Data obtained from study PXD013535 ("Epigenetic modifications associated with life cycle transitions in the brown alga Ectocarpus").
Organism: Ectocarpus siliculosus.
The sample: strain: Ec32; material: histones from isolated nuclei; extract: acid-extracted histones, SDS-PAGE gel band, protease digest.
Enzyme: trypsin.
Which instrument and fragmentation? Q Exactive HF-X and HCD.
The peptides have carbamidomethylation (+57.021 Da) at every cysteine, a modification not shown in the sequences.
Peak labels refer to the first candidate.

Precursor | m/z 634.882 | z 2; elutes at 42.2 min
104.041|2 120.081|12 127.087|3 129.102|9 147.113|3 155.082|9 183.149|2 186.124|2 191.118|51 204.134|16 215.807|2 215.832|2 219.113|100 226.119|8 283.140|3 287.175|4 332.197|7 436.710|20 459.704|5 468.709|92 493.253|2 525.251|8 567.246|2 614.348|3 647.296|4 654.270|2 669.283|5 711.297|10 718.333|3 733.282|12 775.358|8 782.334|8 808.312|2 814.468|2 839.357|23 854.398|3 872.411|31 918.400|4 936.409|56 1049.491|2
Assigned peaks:
147.11  y1
204.13  y2
614.35  y6
814.47  y8
129.10  y1-H2O
186.12  y2-H2O
226.12  b2-NH3
Interpretation: KNVITVPIAEGK - 90%
Molecular formula: C57H101N15O17; Protein's organism: Ectocarpus siliculosus; Neutral mass: 1267.749 Da